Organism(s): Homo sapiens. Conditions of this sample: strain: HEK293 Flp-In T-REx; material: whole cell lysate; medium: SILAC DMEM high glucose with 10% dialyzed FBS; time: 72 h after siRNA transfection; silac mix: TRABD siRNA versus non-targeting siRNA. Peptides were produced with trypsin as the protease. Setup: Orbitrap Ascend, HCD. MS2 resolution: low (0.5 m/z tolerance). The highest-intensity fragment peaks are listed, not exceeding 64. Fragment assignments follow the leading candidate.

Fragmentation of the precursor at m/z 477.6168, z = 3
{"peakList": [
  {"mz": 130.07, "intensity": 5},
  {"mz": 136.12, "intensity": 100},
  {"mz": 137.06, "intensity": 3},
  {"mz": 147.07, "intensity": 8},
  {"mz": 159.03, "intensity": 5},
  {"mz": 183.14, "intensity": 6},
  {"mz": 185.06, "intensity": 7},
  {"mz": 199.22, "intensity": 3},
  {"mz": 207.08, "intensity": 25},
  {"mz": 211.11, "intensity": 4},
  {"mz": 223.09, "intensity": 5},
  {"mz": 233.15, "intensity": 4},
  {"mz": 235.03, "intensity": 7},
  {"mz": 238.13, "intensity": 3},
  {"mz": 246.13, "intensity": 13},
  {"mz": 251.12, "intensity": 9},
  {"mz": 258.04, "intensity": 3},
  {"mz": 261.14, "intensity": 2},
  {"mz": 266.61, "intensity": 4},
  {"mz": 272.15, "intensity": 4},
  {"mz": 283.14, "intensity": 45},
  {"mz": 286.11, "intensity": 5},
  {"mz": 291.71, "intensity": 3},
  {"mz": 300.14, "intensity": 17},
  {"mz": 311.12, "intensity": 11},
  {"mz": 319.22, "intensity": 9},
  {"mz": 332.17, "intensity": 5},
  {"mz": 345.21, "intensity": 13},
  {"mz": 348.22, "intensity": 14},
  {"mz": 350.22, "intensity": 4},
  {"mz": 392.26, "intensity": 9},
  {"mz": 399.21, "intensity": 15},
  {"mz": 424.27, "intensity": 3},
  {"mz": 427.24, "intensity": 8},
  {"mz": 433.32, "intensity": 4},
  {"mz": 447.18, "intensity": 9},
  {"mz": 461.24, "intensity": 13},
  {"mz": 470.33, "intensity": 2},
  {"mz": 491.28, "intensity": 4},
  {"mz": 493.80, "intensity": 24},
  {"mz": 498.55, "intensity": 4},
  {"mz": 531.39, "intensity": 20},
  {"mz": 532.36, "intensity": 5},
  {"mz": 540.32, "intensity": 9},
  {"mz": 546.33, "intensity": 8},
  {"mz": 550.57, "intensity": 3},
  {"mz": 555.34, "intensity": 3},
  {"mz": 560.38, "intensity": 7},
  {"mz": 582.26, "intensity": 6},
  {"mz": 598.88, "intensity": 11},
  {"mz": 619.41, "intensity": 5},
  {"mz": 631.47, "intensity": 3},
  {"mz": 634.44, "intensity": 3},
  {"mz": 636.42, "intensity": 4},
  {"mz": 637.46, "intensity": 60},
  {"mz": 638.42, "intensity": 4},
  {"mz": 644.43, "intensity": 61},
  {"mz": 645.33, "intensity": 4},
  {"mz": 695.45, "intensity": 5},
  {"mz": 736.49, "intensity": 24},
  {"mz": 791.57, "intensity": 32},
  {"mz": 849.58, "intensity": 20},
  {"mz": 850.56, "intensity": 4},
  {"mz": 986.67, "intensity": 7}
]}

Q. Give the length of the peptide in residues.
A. Its length is 12 residues.

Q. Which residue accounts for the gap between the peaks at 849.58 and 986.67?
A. Peak-to-peak difference 137.09; matches histidine (H), residue mass 137.06.

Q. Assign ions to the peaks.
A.
185.06 → y1
540.32 → y4
637.46 → y5
319.22 → y5++
736.49 → y6
849.58 → y7
986.67 → y8
598.88 → y10++
634.44 → y11++
332.17 → b3
582.26 → b5
291.71 → b5++
695.45 → b6
348.22 → b6++
619.41 → y5-H2O
207.08 → a2
493.80 → y8++ or b9-H2O++
136.12 → imm Y
638.42 → y5 13C
850.56 → y7 13C

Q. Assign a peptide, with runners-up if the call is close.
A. YAPLHLVPLIER[Label:13C(6)15N(4)], probability 0.99